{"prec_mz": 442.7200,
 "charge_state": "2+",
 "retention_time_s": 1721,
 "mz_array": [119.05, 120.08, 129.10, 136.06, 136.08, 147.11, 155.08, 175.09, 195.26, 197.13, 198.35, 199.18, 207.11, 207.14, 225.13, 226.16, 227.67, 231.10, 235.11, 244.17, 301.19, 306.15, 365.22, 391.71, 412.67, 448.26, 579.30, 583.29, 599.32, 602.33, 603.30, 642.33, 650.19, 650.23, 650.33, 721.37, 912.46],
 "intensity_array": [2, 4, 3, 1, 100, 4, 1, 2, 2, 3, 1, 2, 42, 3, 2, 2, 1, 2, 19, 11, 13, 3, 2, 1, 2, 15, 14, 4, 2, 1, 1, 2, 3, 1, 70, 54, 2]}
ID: YAAMFGPK
Assignment confidence: almost certain
Close rivals: none close
Formula: C42H61N9O10S | Mass error: -0.9 ppm | Bonds covered: 7 of 7 | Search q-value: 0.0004 | Neutral mass: 883.425 Da | Termini: one end was not made by the enzyme
Explained peaks:
136.08 → Imm-Y
650.33 → y6+
721.37 → y7+
207.11 → a2+
235.11 → b2+
448.26 → y4+
579.30 → y5+
301.19 → y3+
244.17 → y2+
120.08 → Imm-F
147.11 → y1+
306.15 → b3+
129.10 → y1-H2O+
226.16 → y2-H2O+
155.08 → internal GP

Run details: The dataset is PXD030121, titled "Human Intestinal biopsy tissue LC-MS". In terms of species, the sample is from Homo sapiens. Conditions of this sample: material: colon biopsy tissue; clinical group: severe ulcerative colitis; treatment: none (no infliximab history). The sample was digested using trypsin. Spectra were recorded on Orbitrap Exploris 480 using HCD fragmentation.